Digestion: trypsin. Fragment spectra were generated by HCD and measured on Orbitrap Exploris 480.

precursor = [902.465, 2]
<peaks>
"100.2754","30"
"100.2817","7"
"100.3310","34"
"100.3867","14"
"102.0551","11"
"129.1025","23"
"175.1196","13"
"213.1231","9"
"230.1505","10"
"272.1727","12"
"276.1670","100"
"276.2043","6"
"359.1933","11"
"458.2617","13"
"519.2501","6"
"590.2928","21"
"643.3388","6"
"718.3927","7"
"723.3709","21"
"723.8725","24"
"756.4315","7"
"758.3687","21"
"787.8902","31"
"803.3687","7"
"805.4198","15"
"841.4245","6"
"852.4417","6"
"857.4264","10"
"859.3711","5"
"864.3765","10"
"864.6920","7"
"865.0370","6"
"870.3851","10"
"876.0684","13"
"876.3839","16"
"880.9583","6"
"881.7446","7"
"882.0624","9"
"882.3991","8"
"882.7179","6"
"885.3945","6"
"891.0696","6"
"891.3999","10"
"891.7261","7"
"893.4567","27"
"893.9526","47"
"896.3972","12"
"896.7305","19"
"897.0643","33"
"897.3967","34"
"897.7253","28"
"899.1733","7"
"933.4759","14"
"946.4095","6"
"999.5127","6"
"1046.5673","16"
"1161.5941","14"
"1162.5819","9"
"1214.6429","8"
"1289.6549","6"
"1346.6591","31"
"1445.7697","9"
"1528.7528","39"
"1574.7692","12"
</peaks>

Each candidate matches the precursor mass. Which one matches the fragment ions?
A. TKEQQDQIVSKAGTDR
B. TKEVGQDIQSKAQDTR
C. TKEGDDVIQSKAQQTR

B, peptide TKEVGQDIQSKAQDTR.

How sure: 99%
Assignments: {"immonium E": 102.0551, "y1": 175.1196, "b2-NH3": 213.1231, "b2": 230.1505, "y2": 276.1670, "b3": 359.1933, "b4": 458.2617, "y4": 519.2501, "y5": 590.2928, "b6": 643.3388, "y6": 718.3927, "y13++": 723.3709, "y13++ iso1": 723.8725, "b7": 758.3687, "y14++": 787.8902, "y7": 805.4198, "parent-H2O++": 893.4567, "parent-NH3++": 893.9526, "y8": 933.4759, "b9": 999.5127, "y9": 1046.5673, "y10": 1161.5941, "b11": 1214.6429, "y11": 1289.6549, "y12": 1346.6591, "b14": 1528.7528, "y14": 1574.7692}